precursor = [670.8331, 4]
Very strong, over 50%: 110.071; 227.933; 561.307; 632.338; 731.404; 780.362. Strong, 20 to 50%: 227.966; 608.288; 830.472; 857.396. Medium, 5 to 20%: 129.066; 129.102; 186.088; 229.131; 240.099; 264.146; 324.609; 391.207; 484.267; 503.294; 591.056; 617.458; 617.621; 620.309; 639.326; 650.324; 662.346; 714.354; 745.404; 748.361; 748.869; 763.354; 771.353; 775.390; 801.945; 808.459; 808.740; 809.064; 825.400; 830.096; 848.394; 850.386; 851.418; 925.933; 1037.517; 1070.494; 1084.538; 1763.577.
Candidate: GAGATGKDTM(+15.99)GDLPRDPGHVVEQLSR (prob. 0.90)
Matched intensity: 62%
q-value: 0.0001
Neutral mass: 2679.303 Da
What each peak is: y_4 at 503.294 | y_5 at 632.338 | y_6 at 731.404 | y_7 at 830.472 | y_8(2+) at 484.267 | y_10(2+) at 561.307 | y_13(2+) at 745.404 | y_14(2+) at 801.945 | y_22(3+) at 808.740 | y_24(3+) at 851.418 | b_2 at 129.066 | b_3 at 186.088 | b_16(2+) at 780.362 | b_18(2+) at 857.396 | b_19(2+) at 925.933 | b_19(3+) at 617.621 | b_16-H2O(2+) at 771.353 | b_18-H2O(2+) at 848.394 | internal PGHV at 391.207 | imm. H at 110.071

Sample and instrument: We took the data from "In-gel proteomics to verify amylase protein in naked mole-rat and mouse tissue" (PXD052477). Species listed for the study: Mus musculus and Heterocephalus glaber. Protease used: trypsin. Precursors were fragmented using HCD; instrument: Orbitrap Exploris 480.